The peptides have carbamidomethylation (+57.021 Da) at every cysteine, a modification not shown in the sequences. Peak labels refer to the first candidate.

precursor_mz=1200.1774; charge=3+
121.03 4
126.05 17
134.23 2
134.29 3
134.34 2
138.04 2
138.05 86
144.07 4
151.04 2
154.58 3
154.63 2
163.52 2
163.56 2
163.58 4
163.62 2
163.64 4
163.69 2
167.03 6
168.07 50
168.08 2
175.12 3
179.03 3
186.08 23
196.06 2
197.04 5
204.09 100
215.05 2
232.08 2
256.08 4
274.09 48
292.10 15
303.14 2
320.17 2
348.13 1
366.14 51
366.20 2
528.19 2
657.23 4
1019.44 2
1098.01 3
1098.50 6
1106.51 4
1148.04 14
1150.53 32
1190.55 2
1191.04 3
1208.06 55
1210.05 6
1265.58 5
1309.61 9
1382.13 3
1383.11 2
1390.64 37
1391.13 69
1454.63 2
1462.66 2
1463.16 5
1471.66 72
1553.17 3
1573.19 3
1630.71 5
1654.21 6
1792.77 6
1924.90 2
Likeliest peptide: not identified

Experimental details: The sample under study is from Homo sapiens. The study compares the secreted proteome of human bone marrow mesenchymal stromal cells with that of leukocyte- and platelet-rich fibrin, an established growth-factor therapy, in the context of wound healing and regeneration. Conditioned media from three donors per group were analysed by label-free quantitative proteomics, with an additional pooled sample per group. Conditions of this sample: material: L-PRF conditioned medium; extract: conditioned medium, 3 kDa ultrafiltration. The sample was digested using trypsin. Spectra were acquired by HCD fragmentation; the instrument was LTQ Orbitrap Elite.